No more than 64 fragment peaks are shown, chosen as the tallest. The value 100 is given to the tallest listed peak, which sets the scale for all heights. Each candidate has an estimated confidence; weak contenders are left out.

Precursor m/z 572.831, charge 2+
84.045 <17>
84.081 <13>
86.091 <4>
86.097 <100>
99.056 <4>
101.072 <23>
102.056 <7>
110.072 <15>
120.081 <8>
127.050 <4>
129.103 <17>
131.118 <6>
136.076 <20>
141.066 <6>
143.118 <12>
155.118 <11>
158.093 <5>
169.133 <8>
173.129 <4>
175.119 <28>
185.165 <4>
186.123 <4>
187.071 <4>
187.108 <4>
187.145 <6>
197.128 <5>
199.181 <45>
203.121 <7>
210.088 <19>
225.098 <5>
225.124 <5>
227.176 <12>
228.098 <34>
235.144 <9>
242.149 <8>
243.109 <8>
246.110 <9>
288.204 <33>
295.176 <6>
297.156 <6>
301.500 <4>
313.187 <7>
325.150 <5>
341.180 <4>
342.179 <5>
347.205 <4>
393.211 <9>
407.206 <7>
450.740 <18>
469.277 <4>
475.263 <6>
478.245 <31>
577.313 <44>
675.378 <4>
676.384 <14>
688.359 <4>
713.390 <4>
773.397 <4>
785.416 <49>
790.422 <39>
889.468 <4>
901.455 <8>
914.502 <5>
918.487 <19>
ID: LLQNVVATMR
Reliability: 0.99
Mods: none; Molecular formula: C49H89N15O14S; Monoisotopic mass: 1143.6434 Da; Matched intensity: 53%; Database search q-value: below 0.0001; Precursor neutral mass: 1143.647 Da
Peak labels: immonium Q-NH3 84.045; immonium L/I 86.097; immonium Q 101.072; y1-NH3 158.093; y1 175.119; a2 199.181; b2 227.176; internal-LQ 242.149; internal-QN 243.109; internal-NVV 313.187; internal-QNV 342.179; y3 407.206; y8-H2O^2 450.740; b4 469.277; y4 478.245; y5 577.313; y6 676.384; y7-NH3 773.397; y7 790.422; y8-NH3 901.455; y8 918.487

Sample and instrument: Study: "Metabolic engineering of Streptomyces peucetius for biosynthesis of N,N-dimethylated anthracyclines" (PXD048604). This one is from Streptomyces peucetius subsp. caesius. Digestion of the proteins employed trypsin. Instrument and fragmentation method: Q Exactive HF, HCD.